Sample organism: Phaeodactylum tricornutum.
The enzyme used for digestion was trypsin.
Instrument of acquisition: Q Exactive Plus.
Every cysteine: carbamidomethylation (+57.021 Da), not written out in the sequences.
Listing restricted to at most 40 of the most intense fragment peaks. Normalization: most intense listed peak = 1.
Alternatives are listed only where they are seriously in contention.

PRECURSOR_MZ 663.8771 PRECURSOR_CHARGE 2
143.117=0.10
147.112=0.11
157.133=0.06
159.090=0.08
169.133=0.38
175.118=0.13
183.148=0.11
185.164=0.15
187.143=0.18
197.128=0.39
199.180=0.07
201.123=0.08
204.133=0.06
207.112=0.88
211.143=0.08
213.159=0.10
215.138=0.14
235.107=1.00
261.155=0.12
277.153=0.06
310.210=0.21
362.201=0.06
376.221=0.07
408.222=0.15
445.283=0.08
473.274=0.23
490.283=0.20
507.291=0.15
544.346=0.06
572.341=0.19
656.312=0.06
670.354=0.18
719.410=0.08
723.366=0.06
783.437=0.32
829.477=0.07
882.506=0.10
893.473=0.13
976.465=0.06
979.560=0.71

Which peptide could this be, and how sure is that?
AYIPVLYVFNK
Confidence: confident

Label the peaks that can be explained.
- 147.11: y1 +K
- 261.16: y2 +N
- 408.22: y3 +F
- 507.29: y4 +V
- 670.35: y5 +Y
- 783.44: y6 +L
- 882.51: y7 +V
- 979.56: y8 +P
- 490.28: y8^2
- 235.11: b2 +AY
- 207.11: a2
- 169.13: int(PV-CO)
- 183.15: int(IP-CO)
- 185.16: int(VL-CO)
- 197.13: int(PV)
- 211.14: int(IP)
- 213.16: int(VL)
- 277.15: int(YI)
- 310.21: int(IPV)
- 376.22: int(VLY)
- 473.27: int(YIPV)
- 572.34: int(PVLYV)
- 719.41: int(PVLYVF)